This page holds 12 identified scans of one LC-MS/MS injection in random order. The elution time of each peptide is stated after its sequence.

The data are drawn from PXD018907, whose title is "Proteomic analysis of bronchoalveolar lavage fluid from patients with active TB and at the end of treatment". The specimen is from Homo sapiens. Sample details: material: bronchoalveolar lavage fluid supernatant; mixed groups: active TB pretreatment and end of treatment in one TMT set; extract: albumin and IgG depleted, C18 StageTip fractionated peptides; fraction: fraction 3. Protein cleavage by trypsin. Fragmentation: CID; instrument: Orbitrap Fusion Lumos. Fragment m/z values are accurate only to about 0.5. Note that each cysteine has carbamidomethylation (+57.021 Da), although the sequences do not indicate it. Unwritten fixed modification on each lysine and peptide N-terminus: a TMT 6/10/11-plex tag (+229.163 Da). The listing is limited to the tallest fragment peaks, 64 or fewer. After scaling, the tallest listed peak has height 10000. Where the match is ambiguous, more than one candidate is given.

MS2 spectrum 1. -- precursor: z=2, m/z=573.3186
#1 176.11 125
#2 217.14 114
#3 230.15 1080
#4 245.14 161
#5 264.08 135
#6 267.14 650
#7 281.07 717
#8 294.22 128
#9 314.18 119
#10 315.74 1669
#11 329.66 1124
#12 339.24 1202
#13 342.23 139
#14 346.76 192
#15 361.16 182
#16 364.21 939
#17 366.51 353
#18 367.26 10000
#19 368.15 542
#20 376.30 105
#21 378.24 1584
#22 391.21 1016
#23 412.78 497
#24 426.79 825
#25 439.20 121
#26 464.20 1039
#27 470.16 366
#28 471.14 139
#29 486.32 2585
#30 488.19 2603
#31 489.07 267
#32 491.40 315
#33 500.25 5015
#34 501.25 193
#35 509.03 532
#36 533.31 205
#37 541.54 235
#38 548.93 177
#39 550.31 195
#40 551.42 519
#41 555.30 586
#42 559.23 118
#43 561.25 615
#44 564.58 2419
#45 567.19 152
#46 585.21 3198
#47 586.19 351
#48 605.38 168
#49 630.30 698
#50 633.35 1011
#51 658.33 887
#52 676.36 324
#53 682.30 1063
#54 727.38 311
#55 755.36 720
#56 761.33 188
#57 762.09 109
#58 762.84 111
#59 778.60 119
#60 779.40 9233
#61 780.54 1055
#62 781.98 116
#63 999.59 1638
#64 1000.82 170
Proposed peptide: HPPPPPFQ (0.99)
Fragment ions:
| m/z | ion |
|---|---|
| 367.26 | b1 |
| 779.40 | y7 |
| 500.25 | b7 2+ |
| 585.21 | y5 |
| 488.19 | y4 |
| 564.58 | p-H2O 2+ |
| 999.59 | b7 |
| 378.24 | b5 2+ |
| 339.24 | a1 |
| 329.66 | b4 2+ |
| 682.30 | y6 |
| 780.54 | y7 iso1 |
| 464.20 | b2 |
| 391.21 | y3 |
| 658.33 | b4 |
| 426.79 | b6 2+ |
| 755.36 | b5 |
| 630.30 | a4 |
| 561.25 | b3 |
| 368.15 | b1 iso1 |
| 470.16 | y4-H2O |
| 586.19 | y5 iso1 |
| 727.38 | a5 |
| 489.07 | y4 iso1 |
| 533.31 | a3 |
RT (min): 49.2

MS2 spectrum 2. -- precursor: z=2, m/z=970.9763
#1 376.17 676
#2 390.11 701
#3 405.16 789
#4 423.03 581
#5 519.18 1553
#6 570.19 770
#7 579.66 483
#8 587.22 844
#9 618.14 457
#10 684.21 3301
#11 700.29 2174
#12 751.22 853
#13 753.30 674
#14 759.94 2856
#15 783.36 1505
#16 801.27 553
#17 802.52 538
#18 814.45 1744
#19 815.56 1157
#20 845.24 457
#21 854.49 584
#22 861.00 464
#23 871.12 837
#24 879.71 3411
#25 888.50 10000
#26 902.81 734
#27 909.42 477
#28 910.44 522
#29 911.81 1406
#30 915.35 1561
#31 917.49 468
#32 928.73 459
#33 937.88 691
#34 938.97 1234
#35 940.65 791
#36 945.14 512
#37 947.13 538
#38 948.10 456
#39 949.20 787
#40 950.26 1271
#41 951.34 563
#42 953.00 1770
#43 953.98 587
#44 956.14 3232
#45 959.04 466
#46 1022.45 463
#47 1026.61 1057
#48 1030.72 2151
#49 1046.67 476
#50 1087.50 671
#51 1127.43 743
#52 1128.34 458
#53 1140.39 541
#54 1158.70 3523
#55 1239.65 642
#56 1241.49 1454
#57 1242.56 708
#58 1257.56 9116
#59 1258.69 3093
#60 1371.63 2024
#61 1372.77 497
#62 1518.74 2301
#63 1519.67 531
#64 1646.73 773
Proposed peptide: ELDINTDGAVNFQEF (0.99)
Fragment ions:
| m/z | ion |
|---|---|
| 1257.56 | b10 |
| 1158.70 | b9 |
| 684.21 | y5 |
| 1258.69 | b10 iso1 |
| 1518.74 | b12 |
| 700.29 | b4 |
| 1030.72 | b7 |
| 1371.63 | b11 |
| 814.45 | b5 |
| 915.35 | b6 |
| 783.36 | y6 |
| 1241.49 | y11 |
| 815.56 | b5 iso1 |
| 1026.61 | y9 |
| 587.22 | b3 |
| 405.16 | y3-H2O |
| 1646.73 | b13 |
| 570.19 | y4 |
| 1127.43 | y10 |
| 1242.56 | y11 iso1 |
| 1087.50 | b8 |
| 1239.65 | b10-H2O |
| 854.49 | y7 |
| 423.03 | y3 |
| 1140.39 | b9-H2O |
| 1519.67 | b12 iso1 |
| 1372.77 | b11 iso1 |
| 1128.34 | y10 iso1 |
RT (min): 105.0

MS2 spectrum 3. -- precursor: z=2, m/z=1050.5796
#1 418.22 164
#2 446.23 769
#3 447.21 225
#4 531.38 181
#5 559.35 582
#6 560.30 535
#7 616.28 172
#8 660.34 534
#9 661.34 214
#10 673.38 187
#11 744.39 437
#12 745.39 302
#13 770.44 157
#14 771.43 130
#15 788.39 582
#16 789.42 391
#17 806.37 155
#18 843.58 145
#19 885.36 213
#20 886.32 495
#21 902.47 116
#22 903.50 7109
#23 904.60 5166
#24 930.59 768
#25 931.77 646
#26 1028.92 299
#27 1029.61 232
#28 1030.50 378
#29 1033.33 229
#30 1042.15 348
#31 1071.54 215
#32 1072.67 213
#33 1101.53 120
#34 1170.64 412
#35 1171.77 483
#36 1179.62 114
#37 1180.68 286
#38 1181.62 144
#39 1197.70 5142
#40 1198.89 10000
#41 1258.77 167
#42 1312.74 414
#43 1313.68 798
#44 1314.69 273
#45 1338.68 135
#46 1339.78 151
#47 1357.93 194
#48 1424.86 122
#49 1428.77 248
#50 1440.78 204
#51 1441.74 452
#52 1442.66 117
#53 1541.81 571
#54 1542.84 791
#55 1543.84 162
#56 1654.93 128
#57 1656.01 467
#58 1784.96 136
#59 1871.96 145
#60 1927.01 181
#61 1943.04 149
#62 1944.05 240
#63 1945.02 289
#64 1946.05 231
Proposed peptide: SELTQDPAVSVALGQTVR (0.99)
Fragment ions:
| m/z | ion |
|---|---|
| 903.50 | b6 |
| 904.60 | b6 iso1 |
| 1197.70 | y12 |
| 446.23 | b2 |
| 930.59 | y9 |
| 788.39 | b5 |
| 559.35 | b3 |
| 1541.81 | y15 |
| 560.30 | y5 |
| 660.34 | b4 |
| 886.32 | b6-NH3 |
| 744.39 | y7 |
| 1312.74 | y13 |
| 1170.64 | b9 |
| 1180.68 | y12-NH3 |
| 1029.61 | y10 |
| 447.21 | b2 iso1 |
| 1071.54 | b8 |
| 661.34 | b4 iso1 |
| 885.36 | b6-H2O |
| 1440.78 | y14 |
| 673.38 | y6 |
| 531.38 | a3 |
| 418.22 | a2 |
| 770.44 | b5-H2O |
| 843.58 | y8 |
| 1181.62 | y12-NH3 iso1 |
| 1338.68 | b11-H2O |
RT (min): 78.5

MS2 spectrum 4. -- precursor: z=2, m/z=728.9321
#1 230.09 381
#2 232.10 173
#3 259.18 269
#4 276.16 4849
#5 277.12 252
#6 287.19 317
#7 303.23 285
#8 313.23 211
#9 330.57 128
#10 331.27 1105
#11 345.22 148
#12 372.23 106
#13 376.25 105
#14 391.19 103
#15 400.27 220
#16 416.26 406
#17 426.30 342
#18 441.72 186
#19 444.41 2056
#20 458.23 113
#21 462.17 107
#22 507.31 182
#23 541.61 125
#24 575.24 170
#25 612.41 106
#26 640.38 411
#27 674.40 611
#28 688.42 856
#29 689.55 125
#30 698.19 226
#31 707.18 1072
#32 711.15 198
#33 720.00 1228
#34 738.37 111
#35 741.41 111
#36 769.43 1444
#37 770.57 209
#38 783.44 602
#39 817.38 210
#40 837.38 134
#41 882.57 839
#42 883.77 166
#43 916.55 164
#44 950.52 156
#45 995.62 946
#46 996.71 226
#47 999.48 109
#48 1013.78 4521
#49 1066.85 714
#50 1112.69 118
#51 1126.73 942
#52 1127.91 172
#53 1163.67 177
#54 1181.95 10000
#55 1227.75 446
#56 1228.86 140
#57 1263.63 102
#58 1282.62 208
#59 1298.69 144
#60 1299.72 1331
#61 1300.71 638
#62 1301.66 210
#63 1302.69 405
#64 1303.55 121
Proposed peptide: TLPVELLADTR (0.99)
Fragment ions:
| m/z | ion |
|---|---|
| 1181.95 | b9 |
| 276.16 | y2 |
| 1013.78 | y9 |
| 444.41 | b2 |
| 769.43 | b5 |
| 720.00 | p-H2O 2+ |
| 331.27 | b1 |
| 995.62 | b7 |
| 1126.73 | y10 |
| 688.42 | y6 |
| 882.57 | b6 |
| 1066.85 | b8 |
| 640.38 | b4 |
| 416.26 | a2 |
| 426.30 | b2-H2O |
| 303.23 | a1 |
| 259.18 | y2-NH3 |
| 400.27 | y7-H2O 2+ |
| 817.38 | y7 |
| 770.57 | b5 iso1 |
| 1282.62 | b10 |
| 1127.91 | y10 iso1 |
| 689.55 | y6 iso1 |
RT (min): 86.5

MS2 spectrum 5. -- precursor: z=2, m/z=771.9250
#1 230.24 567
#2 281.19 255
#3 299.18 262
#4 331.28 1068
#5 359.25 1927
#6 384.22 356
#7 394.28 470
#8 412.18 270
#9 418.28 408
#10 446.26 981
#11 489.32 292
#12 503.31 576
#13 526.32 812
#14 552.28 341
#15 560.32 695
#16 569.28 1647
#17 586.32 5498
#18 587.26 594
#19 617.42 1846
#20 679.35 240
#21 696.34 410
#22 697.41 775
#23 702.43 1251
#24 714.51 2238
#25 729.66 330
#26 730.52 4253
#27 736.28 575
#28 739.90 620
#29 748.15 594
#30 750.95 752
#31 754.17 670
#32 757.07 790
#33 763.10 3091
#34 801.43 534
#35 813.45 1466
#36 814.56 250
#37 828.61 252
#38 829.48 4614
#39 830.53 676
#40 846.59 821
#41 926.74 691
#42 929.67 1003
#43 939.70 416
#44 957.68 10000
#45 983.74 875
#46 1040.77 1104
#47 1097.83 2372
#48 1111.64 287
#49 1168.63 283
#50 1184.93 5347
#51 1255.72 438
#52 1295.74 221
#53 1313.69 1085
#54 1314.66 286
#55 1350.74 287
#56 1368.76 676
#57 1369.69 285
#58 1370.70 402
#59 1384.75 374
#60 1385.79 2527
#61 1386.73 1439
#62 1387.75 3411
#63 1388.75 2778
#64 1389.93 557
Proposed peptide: ESGGGLVQPGGSLR (0.99)
Fragment ions:
| m/z | ion |
|---|---|
| 957.68 | b8 |
| 586.32 | y6 |
| 1184.93 | y13 |
| 829.48 | b7 |
| 730.52 | b6 |
| 763.10 | p-H2O 2+ |
| 1097.83 | y12 |
| 714.51 | y7 |
| 359.25 | b1 |
| 617.42 | b5 |
| 569.28 | y6-NH3 |
| 813.45 | y8 |
| 702.43 | a6 |
| 1040.77 | y11 |
| 331.28 | a1 |
| 929.67 | a8 |
| 446.26 | b2 |
| 983.74 | y10 |
| 697.41 | y7-NH3 |
| 560.32 | b4 |
| 926.74 | y9 |
| 830.53 | b7 iso1 |
| 1368.76 | b13 |
| 587.26 | y6 iso1 |
| 503.31 | b3 |
| 1255.72 | b12 |
| 939.70 | b8-H2O |
| 418.28 | a2 |
| 489.32 | y5 |
| 1111.64 | b10 |
| 1350.74 | b13-H2O |
| 1369.69 | b13 iso1 |
| 1168.63 | b11 |
| 814.56 | y8 iso1 |
RT (min): 51.4

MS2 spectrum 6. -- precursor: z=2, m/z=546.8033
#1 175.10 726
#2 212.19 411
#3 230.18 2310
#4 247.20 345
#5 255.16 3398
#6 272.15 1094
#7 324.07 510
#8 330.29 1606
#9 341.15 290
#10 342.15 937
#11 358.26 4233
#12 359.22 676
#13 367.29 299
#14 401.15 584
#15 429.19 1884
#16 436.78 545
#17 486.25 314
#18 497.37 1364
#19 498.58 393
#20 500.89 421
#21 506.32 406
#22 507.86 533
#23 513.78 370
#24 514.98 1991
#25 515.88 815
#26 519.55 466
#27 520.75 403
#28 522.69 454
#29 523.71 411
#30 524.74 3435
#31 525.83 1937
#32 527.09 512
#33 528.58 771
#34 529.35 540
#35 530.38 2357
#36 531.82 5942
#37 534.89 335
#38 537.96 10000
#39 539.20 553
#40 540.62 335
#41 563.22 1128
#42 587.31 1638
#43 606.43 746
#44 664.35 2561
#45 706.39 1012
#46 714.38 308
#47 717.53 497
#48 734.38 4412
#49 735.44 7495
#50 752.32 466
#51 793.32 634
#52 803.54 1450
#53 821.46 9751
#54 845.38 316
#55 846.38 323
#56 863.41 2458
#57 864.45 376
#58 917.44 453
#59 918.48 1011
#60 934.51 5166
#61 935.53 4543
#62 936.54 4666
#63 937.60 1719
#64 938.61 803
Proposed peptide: QATGFSPR (0.99)
Fragment ions:
| m/z | ion |
|---|---|
| 537.96 | p-H2O 2+ |
| 821.46 | b6 |
| 735.44 | y7 |
| 734.38 | b5 |
| 358.26 | b1 |
| 255.16 | y2-NH3 |
| 664.35 | y6 |
| 530.38 | b3 |
| 429.19 | b2 |
| 587.31 | b4 |
| 330.29 | a1 |
| 563.22 | y5 |
| 272.15 | y2 |
| 706.39 | a5 |
| 918.48 | b7 |
| 342.15 | y3-NH3 |
| 175.10 | y1 |
| 506.32 | y4 |
| 341.15 | y3-H2O |
RT (min): 37.5

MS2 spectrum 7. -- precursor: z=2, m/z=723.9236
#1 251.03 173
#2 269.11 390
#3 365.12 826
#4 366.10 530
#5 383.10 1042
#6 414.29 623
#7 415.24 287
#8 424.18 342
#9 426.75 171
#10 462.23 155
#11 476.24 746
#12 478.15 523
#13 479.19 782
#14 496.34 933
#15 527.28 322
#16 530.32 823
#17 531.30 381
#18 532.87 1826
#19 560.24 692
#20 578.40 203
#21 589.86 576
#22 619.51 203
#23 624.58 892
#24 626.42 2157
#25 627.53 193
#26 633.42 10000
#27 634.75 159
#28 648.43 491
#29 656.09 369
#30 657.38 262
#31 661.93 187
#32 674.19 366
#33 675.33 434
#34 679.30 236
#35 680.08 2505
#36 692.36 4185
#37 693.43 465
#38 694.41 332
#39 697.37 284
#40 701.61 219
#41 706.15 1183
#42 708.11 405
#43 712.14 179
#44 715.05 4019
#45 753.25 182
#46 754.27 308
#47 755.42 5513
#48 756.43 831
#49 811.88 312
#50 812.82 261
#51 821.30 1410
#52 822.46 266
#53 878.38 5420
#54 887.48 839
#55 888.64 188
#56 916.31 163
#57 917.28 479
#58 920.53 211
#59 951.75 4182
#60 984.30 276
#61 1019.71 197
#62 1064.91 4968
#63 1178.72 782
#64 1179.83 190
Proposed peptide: ALLVEPVINSY (0.99)
Fragment ions:
| m/z | ion |
|---|---|
| 755.42 | b5 |
| 1064.91 | b8 |
| 692.36 | y6 |
| 951.75 | b7 |
| 715.05 | p-H2O 2+ |
| 626.42 | b4 |
| 821.30 | y7 |
| 383.10 | y3 |
| 496.34 | y4 |
| 756.43 | b5 iso1 |
| 365.12 | y3-H2O |
| 1178.72 | b9 |
| 479.19 | y4-NH3 |
| 414.29 | b2 |
| 478.15 | y4-H2O |
| 693.43 | y6 iso1 |
| 675.33 | y6-NH3 |
| 269.11 | y2 |
| 527.28 | b3 |
| 822.46 | y7 iso1 |
| 920.53 | y8 |
| 578.40 | y5-NH3 |
| 627.53 | b4 iso1 |
| 1179.83 | b9 iso1 |
RT (min): 102.2

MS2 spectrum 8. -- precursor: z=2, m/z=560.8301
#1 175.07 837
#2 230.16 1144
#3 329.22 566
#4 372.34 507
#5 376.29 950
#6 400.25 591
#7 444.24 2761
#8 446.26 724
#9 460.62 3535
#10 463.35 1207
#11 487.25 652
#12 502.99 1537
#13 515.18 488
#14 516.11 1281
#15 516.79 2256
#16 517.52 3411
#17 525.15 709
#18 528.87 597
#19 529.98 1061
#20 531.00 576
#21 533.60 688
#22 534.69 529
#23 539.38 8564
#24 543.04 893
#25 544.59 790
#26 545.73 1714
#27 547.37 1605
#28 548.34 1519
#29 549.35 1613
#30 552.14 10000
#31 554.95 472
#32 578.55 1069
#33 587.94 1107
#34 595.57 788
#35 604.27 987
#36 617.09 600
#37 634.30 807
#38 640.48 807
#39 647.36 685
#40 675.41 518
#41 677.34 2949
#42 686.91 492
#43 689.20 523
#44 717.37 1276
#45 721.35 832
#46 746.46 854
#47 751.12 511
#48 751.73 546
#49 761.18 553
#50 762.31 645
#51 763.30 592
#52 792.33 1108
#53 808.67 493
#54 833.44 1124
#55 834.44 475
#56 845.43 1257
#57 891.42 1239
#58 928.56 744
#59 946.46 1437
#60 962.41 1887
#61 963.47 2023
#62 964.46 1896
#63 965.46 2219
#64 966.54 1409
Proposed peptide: GISSTASLR (0.99)
Fragment ions:
| m/z | ion |
|---|---|
| 552.14 | p-H2O 2+ |
| 547.37 | y5 |
| 946.46 | b8 |
| 833.44 | b7 |
| 746.46 | b6 |
| 175.07 | y1 |
| 721.35 | y7 |
| 634.30 | y6 |
| 928.56 | b8-H2O |
| 446.26 | y4 |
| 647.36 | a5 |
| 487.25 | b3 |
| 400.25 | b2 |
| 675.41 | b5 |
| 372.34 | a2 |
RT (min): 43.8

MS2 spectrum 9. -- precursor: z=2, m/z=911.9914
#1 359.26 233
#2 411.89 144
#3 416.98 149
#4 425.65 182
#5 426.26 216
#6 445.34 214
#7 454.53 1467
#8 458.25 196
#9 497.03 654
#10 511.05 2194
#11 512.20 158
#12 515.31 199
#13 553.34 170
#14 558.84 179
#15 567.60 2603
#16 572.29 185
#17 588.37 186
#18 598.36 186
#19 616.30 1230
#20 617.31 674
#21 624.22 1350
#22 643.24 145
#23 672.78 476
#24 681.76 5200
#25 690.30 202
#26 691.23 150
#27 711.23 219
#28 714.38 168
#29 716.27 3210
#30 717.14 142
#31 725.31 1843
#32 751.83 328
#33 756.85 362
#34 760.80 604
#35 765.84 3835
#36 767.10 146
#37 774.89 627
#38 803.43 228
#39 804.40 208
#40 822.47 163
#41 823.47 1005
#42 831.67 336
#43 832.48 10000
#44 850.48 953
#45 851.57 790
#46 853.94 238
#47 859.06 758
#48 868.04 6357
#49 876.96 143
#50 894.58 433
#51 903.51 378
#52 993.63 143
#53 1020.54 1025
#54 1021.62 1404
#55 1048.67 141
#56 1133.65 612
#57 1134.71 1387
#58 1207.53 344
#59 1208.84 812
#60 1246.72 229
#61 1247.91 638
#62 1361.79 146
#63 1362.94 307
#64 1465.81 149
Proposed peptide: EVGTPHGIILDSVDAA (0.99)
Fragment ions:
| m/z | ion |
|---|---|
| 832.48 | b6-H2O |
| 681.76 | b11 2+ |
| 567.60 | b9 2+ |
| 511.05 | b8 2+ |
| 725.31 | b12 2+ |
| 624.22 | b10 2+ |
| 616.30 | b4 |
| 1020.54 | b8 |
| 850.48 | b6 |
| 1133.65 | b9 |
| 1207.53 | y12 |
| 359.26 | b1 |
| 1246.72 | b10 |
| 803.43 | y8 |
| 690.30 | y7 |
| 1361.79 | b11 |
RT (min): 77.6

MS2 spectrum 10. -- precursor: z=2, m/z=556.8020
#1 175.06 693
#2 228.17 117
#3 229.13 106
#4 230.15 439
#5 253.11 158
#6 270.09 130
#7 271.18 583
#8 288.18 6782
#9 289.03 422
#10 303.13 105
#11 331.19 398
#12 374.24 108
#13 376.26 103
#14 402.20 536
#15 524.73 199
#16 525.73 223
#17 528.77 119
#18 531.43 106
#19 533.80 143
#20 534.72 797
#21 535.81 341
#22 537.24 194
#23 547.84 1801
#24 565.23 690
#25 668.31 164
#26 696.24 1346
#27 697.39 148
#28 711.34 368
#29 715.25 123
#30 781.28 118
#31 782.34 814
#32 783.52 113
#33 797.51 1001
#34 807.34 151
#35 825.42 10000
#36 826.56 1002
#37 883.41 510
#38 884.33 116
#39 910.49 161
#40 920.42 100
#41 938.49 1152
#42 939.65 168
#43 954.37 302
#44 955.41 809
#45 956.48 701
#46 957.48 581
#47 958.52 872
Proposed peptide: TAYMELR (0.99)
Fragment ions:
| m/z | ion |
|---|---|
| 825.42 | b5 |
| 288.18 | y2 |
| 547.84 | p-H2O 2+ |
| 696.24 | b4 |
| 938.49 | b6 |
| 826.56 | b5 iso1 |
| 782.34 | y6 |
| 175.06 | y1 |
| 565.23 | b3 |
| 271.18 | y2-NH3 |
| 402.20 | b2 |
| 331.19 | b1 |
| 711.34 | y5 |
| 939.65 | b6 iso1 |
| 697.39 | b4 iso1 |
| 783.52 | y6 iso1 |
RT (min): 55.1

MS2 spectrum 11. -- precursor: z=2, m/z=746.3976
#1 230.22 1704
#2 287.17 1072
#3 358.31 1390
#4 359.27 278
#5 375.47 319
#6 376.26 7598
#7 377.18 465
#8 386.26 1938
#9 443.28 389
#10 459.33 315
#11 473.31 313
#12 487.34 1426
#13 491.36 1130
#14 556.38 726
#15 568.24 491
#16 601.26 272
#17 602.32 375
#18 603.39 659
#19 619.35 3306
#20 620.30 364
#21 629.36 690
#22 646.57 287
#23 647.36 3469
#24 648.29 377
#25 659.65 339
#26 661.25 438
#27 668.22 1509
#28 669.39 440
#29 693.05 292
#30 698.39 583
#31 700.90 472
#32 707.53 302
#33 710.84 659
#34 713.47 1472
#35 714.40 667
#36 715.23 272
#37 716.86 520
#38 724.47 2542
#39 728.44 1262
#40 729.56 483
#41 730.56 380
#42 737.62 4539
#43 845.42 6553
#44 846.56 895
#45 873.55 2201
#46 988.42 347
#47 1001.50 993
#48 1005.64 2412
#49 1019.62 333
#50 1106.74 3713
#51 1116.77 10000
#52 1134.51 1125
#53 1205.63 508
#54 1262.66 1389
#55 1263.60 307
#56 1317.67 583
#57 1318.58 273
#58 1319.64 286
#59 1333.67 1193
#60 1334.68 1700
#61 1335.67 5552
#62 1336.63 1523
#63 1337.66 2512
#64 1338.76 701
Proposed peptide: GVTCPEQDK (0.99)
Fragment ions:
| m/z | ion |
|---|---|
| 376.26 | y1 |
| 845.42 | y5 |
| 737.62 | p-H2O 2+ |
| 1106.74 | y7 |
| 647.36 | b4 |
| 619.35 | y3 |
| 1005.64 | y6 |
| 873.55 | b6 |
| 386.26 | b2 |
| 487.34 | b3 |
| 358.31 | a2 or y1-H2O |
| 491.36 | y2 |
| 287.17 | b1 |
| 1001.50 | b7 |
| 846.56 | y5 iso1 |
| 629.36 | b4-H2O |
| 603.39 | y8 2+ |
| 1205.63 | y8 |
| 377.18 | y1 iso1 |
| 648.29 | b4 iso1 |
| 602.32 | y3-NH3 |
| 620.30 | y3 iso1 |
| 988.42 | y6-NH3 |
| 459.33 | a3 |
| 473.31 | y2-H2O |
RT (min): 41.3

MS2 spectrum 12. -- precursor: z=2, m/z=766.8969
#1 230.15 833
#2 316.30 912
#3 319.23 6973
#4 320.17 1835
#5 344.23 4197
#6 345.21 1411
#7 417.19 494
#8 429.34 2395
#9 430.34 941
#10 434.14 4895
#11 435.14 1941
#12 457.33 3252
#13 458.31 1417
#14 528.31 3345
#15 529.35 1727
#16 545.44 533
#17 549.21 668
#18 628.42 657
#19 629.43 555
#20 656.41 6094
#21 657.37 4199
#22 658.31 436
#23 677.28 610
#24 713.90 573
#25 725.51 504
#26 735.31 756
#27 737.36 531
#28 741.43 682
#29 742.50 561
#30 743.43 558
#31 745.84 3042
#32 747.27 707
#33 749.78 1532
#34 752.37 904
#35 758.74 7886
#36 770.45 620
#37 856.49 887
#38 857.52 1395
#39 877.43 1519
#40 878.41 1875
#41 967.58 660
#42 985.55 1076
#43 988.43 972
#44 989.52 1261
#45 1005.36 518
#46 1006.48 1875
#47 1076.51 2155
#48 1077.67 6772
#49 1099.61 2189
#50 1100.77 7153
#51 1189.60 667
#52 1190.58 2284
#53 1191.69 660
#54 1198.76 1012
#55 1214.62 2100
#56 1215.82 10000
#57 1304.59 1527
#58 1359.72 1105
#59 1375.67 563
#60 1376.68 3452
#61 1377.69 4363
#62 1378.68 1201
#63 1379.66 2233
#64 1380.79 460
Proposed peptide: NIAQLSQDDSGR (0.99)
Fragment ions:
| m/z | ion |
|---|---|
| 758.74 | p-NH3 2+ |
| 319.23 | y3 |
| 656.41 | b4 |
| 434.14 | y4 |
| 344.23 | b1 |
| 528.31 | b3 |
| 457.33 | b2 |
| 429.34 | a2 |
| 1099.61 | b8 |
| 1076.51 | y10 |
| 1214.62 | b9 |
| 435.14 | y4 iso1 |
| 877.43 | y8 |
| 988.43 | y9-NH3 |
| 316.30 | a1 |
| 752.37 | b5-NH3 |
| 856.49 | b6 |
| 747.27 | y7-NH3 |
| 741.43 | a5 |
| 549.21 | y5 |
| 1189.60 | y11 |
| 967.58 | b7-NH3 |
| 628.42 | a4 |
| 677.28 | y6 |
| 1005.36 | y9 |
| 417.19 | y4-NH3 |
RT (min): 51.3